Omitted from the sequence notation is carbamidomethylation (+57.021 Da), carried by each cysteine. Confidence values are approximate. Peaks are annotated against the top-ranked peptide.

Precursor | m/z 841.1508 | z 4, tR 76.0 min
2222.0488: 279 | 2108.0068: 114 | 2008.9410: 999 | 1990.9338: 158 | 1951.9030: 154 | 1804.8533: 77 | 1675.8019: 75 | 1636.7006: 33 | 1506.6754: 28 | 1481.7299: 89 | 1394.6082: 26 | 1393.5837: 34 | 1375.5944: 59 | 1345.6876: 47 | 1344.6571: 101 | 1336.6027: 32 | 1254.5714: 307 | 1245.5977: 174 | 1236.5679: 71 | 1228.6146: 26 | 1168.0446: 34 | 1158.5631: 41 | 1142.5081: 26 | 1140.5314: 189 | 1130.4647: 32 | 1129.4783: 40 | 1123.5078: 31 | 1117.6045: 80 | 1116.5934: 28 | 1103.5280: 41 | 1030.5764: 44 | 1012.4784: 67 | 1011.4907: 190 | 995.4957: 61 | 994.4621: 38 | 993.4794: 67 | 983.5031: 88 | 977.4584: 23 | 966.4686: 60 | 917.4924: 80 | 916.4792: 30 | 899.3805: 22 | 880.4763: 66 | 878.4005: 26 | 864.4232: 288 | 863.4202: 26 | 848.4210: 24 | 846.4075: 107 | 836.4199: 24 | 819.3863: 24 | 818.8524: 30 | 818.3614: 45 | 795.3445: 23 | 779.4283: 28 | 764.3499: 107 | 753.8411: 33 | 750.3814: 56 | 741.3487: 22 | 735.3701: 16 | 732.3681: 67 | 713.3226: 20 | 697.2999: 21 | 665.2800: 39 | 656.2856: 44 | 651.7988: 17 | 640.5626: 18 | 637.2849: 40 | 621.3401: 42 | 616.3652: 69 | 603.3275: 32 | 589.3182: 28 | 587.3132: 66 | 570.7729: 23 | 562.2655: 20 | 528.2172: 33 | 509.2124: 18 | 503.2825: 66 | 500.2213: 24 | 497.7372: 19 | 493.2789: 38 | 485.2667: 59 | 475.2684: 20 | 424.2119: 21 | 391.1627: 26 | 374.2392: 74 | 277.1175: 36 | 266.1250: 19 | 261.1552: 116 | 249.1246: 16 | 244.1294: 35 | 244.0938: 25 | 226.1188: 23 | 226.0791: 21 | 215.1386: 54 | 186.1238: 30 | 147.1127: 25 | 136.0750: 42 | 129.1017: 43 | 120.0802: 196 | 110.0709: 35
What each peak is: y1 +K at 147.1127 | y2 +N at 261.1552 | y3 +L at 374.2392 | y4 +E at 503.2825 | y5 +L at 616.3652 | y6 +Y at 779.4283 | y7 +T at 880.4763 | y8 +D at 995.4957 | y9 +Y at 1158.5631 | y10 +S at 1245.5977 | y11 +V at 1344.6571 | y12 +H at 1481.7299 | y14 +GH at 1675.8019 | y15 +E at 1804.8533 | y16 +F at 1951.9030 | y17 +G at 2008.9410 | y18 +V at 2108.0068 | y19 +N at 2222.0488 | y19(3+) at 741.3487 | b4 at 493.2789 | b5 +Q at 621.3401 | b6 +E at 750.3814 | b7 +N at 864.4232 | b8 +F at 1011.4907 | b9 +E at 1140.5314 | b9(2+) at 570.7729 | b10 +N at 1254.5714 | y1-H2O at 129.1017 | y2-NH3 at 244.1294 | y4-H2O at 485.2667 | y17-H2O at 1990.9338 | b4-H2O at 475.2684 | b5-H2O at 603.3275 | b6-H2O at 732.3681 | b7-H2O at 846.4075 | b8-H2O at 993.4794 | b8-NH3 at 994.4621 | b8-NH3(2+) at 497.7372 | b9-NH3 at 1123.5078 | b10-H2O at 1236.5679 | b11-NH3 at 1336.6027 | a2 at 215.1386 | a7 at 836.4199 | int(EN) at 244.0938 | int(FE-CO) at 249.1246 | int(HQ) at 266.1250 | int(FE) at 277.1175 | int(ENF) at 391.1627 | int(HQEN) at 509.2124 | imm(H) at 110.0709 | imm(F) at 120.0802 | imm(Y) at 136.0750
Ranked matches: {"ELLHQENFENVGFEGHHVSYDTYLELNK": "confident, 99%"}
PTMs: none
Calculated monoisotopic mass: 3360.5687 Da
Explained intensity: 74%
Observed mass: 3360.574 Da
Residues whose order the peaks leave open: E1-H4, G15-H16

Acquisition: Organism of origin: Staphylococcus aureus. The protease used was trypsin. The instrument used was Orbitrap Fusion Lumos.